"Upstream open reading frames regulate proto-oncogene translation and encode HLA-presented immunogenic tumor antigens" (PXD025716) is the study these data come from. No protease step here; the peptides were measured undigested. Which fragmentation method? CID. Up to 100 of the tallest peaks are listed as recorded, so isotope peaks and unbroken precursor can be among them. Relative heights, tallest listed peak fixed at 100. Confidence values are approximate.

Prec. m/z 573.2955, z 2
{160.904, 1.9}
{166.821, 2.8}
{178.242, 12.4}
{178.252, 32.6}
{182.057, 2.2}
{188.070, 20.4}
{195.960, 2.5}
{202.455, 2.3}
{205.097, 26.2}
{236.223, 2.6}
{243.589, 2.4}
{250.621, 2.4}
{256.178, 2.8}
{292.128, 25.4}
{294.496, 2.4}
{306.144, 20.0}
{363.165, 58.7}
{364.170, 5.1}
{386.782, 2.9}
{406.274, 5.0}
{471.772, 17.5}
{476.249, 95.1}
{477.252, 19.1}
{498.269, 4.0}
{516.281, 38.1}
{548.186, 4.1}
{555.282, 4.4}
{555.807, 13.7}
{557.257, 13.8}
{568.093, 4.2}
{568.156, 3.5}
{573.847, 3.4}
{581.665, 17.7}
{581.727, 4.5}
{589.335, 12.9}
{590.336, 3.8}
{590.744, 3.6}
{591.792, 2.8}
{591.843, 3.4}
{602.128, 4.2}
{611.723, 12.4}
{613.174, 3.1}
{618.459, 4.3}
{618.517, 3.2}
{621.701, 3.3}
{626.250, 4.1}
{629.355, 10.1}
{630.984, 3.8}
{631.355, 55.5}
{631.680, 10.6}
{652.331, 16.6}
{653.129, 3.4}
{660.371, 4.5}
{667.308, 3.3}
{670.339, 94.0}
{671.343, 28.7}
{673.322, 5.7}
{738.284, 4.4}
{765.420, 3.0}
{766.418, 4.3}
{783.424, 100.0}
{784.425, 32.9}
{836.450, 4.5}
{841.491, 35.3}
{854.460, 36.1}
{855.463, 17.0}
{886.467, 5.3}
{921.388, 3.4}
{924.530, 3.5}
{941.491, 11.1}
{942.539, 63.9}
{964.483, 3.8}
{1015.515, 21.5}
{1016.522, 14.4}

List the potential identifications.
TSAPEALLASW [0.99]

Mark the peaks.
y1 (205.097), y2 (292.128), y3 (363.165), y3 iso1 (364.170), y4 (476.249), y4 iso1 (477.252), b6 (557.257), y5 (589.335), y5 iso1 (590.336), b7-H2O (652.331), y6 (660.371), b7 (670.339), b7 iso1 (671.343), b8 (783.424), b8 iso1 (784.425), b9-H2O (836.450), b9 (854.460), b9 iso1 (855.463), y8 (886.467), b10 (941.491)
Likely interfering peptide: RVFDLPLTW [z=2] - b2 (256.178), y2 (306.144), y4 (516.281), b5 (631.355), b7 (841.491), b8 (942.539)